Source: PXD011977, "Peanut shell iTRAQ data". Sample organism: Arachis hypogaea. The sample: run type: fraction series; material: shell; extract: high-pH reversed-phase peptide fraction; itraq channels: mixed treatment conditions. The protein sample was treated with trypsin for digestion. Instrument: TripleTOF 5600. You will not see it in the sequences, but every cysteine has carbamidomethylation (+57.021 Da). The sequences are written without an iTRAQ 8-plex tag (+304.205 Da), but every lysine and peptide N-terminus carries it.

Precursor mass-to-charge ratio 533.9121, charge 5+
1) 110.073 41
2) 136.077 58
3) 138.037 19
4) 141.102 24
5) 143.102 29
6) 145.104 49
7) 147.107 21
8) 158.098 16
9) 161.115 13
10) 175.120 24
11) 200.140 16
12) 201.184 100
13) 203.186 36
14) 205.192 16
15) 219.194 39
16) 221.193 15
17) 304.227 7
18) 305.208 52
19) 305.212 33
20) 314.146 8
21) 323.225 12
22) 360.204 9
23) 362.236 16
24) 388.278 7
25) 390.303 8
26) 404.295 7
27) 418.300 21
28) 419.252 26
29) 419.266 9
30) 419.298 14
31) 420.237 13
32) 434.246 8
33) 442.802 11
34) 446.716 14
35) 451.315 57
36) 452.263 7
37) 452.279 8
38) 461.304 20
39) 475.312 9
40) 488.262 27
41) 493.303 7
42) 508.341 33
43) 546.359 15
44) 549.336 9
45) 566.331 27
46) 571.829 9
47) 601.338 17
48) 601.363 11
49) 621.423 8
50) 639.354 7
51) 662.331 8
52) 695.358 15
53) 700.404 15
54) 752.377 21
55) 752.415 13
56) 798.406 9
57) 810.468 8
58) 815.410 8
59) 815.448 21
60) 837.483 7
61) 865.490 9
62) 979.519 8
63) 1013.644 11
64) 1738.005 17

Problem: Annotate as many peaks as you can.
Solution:
ion	m/z
imm Y	136.08
y(1)	175.12
y(3)	360.20
b(2)^2	442.80
b(1)	452.28
y(4)	488.26
b(4)^2	571.83
y(5)	601.34
y(6)	700.40
y(7)-17	798.41
y(7)	815.45
b(3)	1013.64
b(6)	1738.01

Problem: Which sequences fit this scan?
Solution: FKEEYKIDVLQNAR, confident

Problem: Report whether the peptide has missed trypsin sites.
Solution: 2 missed, following K2 and K6.

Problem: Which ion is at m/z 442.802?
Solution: Peak at m/z 442.802, assigned b(2)^2: the first 2 residues (FK), charge 2+.

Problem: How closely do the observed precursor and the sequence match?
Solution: Error in ppm: -4.7 (calculated m/z 533.9146).

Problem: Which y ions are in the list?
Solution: y1, y3, y4, y5, y6 and y7.